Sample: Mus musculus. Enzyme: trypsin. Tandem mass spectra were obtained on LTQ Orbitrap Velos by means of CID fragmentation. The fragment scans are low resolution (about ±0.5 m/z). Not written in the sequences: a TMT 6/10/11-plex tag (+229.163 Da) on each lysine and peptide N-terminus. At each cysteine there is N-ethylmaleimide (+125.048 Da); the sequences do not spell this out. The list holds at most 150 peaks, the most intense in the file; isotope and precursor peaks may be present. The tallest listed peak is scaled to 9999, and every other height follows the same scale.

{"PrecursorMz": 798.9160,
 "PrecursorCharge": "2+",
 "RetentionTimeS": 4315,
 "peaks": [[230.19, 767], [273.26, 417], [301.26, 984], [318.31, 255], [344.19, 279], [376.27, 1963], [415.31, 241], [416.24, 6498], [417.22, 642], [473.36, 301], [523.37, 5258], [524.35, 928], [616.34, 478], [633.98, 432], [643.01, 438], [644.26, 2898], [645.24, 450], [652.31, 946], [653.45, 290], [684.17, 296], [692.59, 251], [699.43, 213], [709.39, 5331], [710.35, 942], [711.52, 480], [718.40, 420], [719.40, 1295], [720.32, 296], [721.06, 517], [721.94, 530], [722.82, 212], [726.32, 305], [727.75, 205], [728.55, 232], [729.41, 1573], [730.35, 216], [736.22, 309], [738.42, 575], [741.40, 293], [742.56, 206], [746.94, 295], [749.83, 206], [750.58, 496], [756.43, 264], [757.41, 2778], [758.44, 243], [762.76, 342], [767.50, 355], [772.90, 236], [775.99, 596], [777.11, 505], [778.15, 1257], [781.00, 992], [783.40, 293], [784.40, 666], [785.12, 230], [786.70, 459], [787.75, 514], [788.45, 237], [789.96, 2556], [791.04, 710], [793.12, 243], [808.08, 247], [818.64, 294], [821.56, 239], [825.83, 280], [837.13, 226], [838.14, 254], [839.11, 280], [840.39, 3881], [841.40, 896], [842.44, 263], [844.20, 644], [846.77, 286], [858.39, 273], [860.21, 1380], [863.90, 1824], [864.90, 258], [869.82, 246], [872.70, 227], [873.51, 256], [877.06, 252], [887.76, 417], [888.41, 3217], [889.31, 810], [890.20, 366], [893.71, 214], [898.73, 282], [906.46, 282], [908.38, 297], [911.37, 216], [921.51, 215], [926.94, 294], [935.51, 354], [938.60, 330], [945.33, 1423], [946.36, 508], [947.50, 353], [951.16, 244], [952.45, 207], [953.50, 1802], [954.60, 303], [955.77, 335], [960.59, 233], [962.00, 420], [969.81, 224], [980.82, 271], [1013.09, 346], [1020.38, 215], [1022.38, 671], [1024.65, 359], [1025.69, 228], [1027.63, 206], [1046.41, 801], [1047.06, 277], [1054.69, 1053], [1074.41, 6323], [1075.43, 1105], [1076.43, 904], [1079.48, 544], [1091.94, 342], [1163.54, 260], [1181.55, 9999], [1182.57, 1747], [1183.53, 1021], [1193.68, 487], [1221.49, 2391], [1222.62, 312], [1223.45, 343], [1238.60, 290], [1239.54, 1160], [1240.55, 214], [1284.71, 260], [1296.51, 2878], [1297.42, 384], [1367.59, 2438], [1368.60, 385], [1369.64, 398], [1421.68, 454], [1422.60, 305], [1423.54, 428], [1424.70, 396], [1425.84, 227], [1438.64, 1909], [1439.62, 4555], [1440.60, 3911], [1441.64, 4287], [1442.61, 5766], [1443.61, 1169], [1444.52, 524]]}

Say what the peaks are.
mz,ion
376.27,y1
523.37,y2
652.31,y3
709.39,y4
840.39,y5
953.50,y6
1181.55,y7
1296.51,y8
301.26,b1
416.24,b2
644.26,b3
757.41,b4
888.41,b5
945.33,b6
1074.41,b7
1221.49,b8
935.51,y6-H2O
1163.54,y7-H2O
273.26,a1
616.34,a3
1046.41,a7
789.96,prec-H2O(2+)
417.22,b2 iso1
524.35,y2 iso1
645.24,b3 iso1
653.45,y3 iso1
710.35,y4 iso1
758.44,b4 iso1
841.40,y5 iso1
889.31,b5 iso1
946.36,b6 iso1
954.60,y6 iso1
1075.43,b7 iso1
1182.57,y7 iso1
1222.62,b8 iso1
1297.42,y8 iso1

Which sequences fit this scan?
1. ADCLMGEFK | 0.99

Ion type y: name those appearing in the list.
y1, y2, y3, y4, y5, y6, y7 and y8.

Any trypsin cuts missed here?
No site was missed.